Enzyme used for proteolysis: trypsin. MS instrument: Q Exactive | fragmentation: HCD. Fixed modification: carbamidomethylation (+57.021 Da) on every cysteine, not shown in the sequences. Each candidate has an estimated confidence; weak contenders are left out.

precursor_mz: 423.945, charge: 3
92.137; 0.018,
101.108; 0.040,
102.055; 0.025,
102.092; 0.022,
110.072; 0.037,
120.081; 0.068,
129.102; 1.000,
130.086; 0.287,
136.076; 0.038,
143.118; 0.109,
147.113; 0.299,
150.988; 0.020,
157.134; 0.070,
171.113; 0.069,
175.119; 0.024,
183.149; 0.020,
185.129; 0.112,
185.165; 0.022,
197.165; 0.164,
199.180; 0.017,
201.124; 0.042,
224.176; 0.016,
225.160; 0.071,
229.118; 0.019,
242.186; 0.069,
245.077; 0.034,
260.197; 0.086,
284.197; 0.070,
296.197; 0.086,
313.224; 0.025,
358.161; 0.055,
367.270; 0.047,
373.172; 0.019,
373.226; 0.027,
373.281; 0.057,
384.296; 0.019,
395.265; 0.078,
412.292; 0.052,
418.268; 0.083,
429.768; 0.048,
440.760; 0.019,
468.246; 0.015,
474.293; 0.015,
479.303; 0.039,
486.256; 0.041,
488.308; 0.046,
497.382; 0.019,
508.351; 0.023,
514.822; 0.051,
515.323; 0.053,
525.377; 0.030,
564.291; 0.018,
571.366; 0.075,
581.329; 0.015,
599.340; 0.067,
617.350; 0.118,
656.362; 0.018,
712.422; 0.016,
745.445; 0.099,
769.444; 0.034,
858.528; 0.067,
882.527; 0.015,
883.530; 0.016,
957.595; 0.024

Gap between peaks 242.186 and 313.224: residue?
The peaks are 71.038 apart, matching alanine (A) with residue mass 71.037.

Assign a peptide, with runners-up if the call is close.
KLAVLKEDLLK
Estimated probability: 99%
Not ruled out: none found

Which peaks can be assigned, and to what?
101.108  a1
102.055  immonium E
129.102  y1-H2O
130.086  y1-NH3
143.118  internal AV-CO
147.113  y1
157.134  internal LA-CO
171.113  internal AV
185.129  internal LA
201.124  internal DL-CO
224.176  b2-H2O
225.160  b2-NH3
229.118  internal DL
242.186  b2
245.077  internal ED
260.197  y2
284.197  internal LAV
296.197  b3-NH3
313.224  b3
358.161  internal EDL
373.172  internal KED
373.226  y6++
373.281  y3
384.296  a4
395.265  b4-NH3
412.292  b4
418.268  parent-NH3+++
429.768  y7++
440.760  b8-NH3++
479.303  y8++
486.256  internal LKED
488.308  y4
497.382  a5
508.351  b5-NH3
514.822  y9++
515.323  y9++ 13C
525.377  b5
571.366  y10++
599.340  y5-H2O
617.350  y5
745.445  y6
858.528  y7
957.595  y8

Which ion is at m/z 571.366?
The peak at m/z 571.366 is the ion y10++, which here means the last 10 residues (LAVLKEDLLK), charge 2+.

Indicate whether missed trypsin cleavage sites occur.
Cleavage did not occur after K1 and K6; the total is 2.

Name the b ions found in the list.
b2, b3, b4 and b5.

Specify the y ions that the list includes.
y1, y2, y3, y4, y5, y6, y7, y8, y9 and y10.